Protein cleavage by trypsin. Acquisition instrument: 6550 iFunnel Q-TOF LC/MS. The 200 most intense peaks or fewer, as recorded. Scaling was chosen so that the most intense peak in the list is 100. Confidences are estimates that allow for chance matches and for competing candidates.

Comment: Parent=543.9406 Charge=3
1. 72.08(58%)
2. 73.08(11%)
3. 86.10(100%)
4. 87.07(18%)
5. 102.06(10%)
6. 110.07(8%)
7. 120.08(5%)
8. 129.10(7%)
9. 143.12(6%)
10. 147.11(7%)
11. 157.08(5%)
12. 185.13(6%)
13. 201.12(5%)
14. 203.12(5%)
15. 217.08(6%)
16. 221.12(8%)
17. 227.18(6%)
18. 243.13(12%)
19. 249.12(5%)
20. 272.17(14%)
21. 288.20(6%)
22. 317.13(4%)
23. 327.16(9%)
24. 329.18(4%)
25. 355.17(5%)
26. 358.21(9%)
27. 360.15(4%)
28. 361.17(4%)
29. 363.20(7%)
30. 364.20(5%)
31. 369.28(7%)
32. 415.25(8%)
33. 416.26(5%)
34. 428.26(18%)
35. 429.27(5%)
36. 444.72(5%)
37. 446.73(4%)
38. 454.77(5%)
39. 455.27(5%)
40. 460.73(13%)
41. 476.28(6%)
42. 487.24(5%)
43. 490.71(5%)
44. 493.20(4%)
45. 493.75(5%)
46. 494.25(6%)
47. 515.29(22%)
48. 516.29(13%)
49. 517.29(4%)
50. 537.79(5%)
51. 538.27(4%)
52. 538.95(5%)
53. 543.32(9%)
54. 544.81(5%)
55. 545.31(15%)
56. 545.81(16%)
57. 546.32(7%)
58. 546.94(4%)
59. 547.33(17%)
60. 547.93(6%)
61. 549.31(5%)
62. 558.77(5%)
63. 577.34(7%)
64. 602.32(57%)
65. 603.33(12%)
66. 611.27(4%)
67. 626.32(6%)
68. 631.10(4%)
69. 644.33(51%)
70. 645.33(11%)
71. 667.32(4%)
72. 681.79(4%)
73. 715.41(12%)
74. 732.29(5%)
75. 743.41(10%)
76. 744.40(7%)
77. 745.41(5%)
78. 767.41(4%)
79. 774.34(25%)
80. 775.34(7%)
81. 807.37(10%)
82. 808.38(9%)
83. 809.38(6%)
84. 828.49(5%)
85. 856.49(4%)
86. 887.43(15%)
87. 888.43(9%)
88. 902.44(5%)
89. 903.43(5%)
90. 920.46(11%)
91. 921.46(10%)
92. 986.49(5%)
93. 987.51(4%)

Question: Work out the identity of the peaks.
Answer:
272.17: y_2 +PR
428.26: y_4 +GV
515.29: y_5 +S
644.33: y_6 +E
743.41: y_7 +V
856.49: y_8 +L
611.27: b_6
774.34: b_7 +Y
887.43: b_8 +L
986.49: b_9 +V
493.75: b_9²⁺
626.32: y_6-H2O
363.20: y_7-H2O²⁺
538.27: prec-NH3³⁺
201.12: int(VT)
217.08: int(TD)
72.08: immonium V
86.10: immonium L/I
102.06: immonium E
110.07: immonium H
73.08: immonium V 13C
516.29: y_5 13C
645.33: y_6 13C
775.34: b_7 13C

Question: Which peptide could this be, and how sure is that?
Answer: AHSVTDYLVESGVPR
Est. probability: 0.99
Other contenders: n/a

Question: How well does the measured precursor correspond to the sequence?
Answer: That is an error of -9.7 ppm, since the calculated m/z is 543.9459.

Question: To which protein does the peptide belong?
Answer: OmpA family protein (PP_1121, Q88NT3), residues 180 to 194.

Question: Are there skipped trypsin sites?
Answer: The peptide contains none.